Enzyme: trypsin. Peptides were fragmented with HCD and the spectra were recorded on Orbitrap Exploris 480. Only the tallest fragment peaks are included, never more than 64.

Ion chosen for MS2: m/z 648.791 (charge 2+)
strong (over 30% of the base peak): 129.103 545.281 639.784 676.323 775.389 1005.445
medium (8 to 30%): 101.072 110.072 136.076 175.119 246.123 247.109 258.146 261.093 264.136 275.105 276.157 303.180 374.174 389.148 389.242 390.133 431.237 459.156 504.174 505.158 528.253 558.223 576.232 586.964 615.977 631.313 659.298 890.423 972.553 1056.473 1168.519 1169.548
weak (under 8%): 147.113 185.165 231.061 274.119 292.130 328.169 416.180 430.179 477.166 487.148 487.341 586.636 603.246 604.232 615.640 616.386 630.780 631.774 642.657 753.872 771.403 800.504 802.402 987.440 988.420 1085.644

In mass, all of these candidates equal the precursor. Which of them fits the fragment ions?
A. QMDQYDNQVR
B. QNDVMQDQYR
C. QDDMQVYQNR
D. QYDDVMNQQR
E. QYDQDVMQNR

Result: D, QYDDVMNQQR.

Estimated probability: 99%
Peak annotations: 101.072 (a1); 136.076 (imm(Y)); 175.119 (y1); 231.061 (int(DD)); 264.136 (a2); 274.119 (b2-H2O); 275.105 (b2-NH3); 292.130 (b2); 303.180 (y2); 389.148 (b3-H2O); 390.133 (b3-NH3); 431.237 (y3); 504.174 (b4-H2O); 505.158 (b4-NH3); 528.253 (y4-NH3); 545.281 (y4); 603.246 (b5-H2O); 604.232 (b5-NH3); 639.784 (prec-H2O^2); 659.298 (y5-NH3); 676.323 (y5); 775.389 (y6); 890.423 (y7); 987.440 (y8-H2O); 988.420 (y8-NH3); 1005.445 (y8); 1168.519 (y9)